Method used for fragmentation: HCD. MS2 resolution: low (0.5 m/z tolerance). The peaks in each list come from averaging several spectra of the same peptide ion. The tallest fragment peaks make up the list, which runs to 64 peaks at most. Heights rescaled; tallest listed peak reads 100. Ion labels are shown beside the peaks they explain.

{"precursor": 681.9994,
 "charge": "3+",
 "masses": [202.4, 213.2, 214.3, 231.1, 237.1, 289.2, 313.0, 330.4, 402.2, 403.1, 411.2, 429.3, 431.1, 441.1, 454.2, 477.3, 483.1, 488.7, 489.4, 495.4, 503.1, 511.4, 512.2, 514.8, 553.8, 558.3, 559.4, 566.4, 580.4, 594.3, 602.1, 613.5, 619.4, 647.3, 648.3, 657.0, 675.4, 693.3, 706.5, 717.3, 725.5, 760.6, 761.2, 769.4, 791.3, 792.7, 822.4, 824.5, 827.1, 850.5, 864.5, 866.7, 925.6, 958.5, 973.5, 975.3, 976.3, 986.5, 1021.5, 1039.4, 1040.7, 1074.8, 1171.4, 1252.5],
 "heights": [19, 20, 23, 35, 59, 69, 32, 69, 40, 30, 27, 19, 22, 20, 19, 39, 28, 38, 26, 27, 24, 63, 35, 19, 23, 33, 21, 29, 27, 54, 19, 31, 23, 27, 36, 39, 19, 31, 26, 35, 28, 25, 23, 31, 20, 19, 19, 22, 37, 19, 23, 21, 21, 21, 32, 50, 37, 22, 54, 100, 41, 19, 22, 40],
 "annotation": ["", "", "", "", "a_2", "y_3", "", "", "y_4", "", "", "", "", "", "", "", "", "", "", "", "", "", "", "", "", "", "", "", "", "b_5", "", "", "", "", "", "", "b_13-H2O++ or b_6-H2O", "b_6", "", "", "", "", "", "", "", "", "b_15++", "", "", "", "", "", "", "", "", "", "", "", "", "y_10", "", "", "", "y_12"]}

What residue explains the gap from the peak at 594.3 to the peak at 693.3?
Spacing 99.0 -> valine (V), residue mass 99.1.

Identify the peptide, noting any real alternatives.
YTTEVVVNVGGTM[Oxidation]QM[Oxidation]LGGR
Reliability: almost certain

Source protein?
Single-stranded DNA-binding protein (ssb, P0AGE0), residues 98 to 116.

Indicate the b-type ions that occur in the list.
b5, b6 and b15.

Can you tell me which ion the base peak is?
The peak at m/z 1039.4 is assigned to y_10, which represents the last 10 residues (GGTMQMLGGR), charge 1+.